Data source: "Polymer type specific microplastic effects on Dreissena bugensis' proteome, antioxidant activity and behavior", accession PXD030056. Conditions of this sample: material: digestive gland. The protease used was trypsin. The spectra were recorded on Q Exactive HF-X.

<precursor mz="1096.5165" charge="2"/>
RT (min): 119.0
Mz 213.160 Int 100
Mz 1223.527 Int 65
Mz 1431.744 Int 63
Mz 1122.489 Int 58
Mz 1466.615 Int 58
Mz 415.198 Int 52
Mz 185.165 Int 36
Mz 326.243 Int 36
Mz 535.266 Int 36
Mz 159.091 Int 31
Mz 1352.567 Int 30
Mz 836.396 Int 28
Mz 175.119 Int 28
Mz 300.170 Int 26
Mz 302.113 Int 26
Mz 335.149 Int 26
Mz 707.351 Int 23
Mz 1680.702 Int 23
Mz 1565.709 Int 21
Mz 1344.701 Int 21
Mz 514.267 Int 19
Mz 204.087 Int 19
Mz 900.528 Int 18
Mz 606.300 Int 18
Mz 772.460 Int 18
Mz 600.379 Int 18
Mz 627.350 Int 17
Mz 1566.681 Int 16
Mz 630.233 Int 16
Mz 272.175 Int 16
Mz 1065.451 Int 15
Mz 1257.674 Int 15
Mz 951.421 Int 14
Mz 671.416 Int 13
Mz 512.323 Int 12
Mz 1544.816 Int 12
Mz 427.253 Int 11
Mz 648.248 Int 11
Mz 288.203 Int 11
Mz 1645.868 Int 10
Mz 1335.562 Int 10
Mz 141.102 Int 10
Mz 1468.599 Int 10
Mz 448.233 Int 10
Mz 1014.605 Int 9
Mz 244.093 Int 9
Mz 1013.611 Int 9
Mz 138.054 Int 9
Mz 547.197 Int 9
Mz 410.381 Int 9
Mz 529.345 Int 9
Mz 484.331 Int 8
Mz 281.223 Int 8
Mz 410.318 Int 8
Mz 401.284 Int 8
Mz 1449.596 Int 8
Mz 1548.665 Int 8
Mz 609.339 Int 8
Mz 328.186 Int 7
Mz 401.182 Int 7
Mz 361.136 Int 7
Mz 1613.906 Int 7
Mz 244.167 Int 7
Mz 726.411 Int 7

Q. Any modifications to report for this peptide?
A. Yes, the peptide is modified: carbamidomethylation on C18.

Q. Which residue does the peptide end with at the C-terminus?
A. It is arginine (R).

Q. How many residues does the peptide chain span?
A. It contains 19 residues.

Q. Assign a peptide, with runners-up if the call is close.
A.
1) LVLWDVNETGNDETASLC[Carbamidomethyl]R [firm, 99%]

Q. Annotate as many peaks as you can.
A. {"y(1)": 175.119, "y(2)": 335.149, "y(3)": 448.233, "y(4)": 535.266, "y(5)": 606.300, "y(6)": 707.351, "y(7)": 836.396, "y(8)": 951.421, "y(10)": 1122.489, "y(11)": 1223.527, "y(12)": 1352.567, "y(13)": 1466.615, "y(15)": 1680.702, "b(2)": 213.160, "b(3)": 326.243, "b(4)": 512.323, "b(5)": 627.350, "b(6)": 726.411, "y(13)-NH3": 1449.596, "y(14)-NH3": 1548.665, "b(5)-H2O": 609.339, "a(2)": 185.165, "a(4)": 484.331, "internal-NE": 244.093, "internal-LW-CO": 272.175, "internal-LW": 300.170, "internal-WD": 302.113, "internal-WDV": 401.182, "internal-LWD": 415.198, "internal-VLWD": 514.267, "Imm-W": 159.091}

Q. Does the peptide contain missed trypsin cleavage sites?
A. It has none.

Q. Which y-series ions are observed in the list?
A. y1, y2, y3, y4, y5, y6, y7, y8, y10, y11, y12, y13 and y15.

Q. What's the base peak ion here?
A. m/z 213.160 is identified as b(2), representing the first 2 residues (LV), charge 1+.

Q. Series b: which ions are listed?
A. b2, b3, b4, b5 and b6.